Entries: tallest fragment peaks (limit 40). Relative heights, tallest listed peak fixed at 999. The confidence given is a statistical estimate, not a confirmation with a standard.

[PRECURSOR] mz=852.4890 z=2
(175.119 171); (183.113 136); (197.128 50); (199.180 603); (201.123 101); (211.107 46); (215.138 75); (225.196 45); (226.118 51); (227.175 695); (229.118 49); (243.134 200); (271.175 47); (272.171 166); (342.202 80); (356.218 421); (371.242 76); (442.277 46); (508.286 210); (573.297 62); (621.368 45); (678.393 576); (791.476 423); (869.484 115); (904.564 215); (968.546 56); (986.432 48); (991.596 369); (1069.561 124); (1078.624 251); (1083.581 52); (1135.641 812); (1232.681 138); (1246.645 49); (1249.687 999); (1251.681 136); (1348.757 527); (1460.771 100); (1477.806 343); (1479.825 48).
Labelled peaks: y1 175.119; internal-SL-H2O 183.113; a2 199.180; internal-SL 201.123; internal-EV-H2O 211.107; internal-LE-CO 215.138; b2 227.175; internal-EV 229.118; internal-LE 243.134; y2-NH3 271.175; internal-LEV 342.202; b3 356.218; y4 508.286; y5 621.368; y6 678.393; y7 791.476; y8 904.564; y9 991.596; y10 1078.624; y11 1135.641; y12 1249.687; y13 1348.757; y14-NH3 1460.771; y14 1477.806
Proposed peptide: ILEVNGSSLLGLGYLR
Chance of being right: 99%
Theoretical neutral mass: 1702.9618 Da; Order not fixed by the main ion series: G13-L15

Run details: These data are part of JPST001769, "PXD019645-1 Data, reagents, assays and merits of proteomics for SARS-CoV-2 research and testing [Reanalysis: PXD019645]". The protease here was trypsin. These spectra were measured on Orbitrap Fusion Lumos.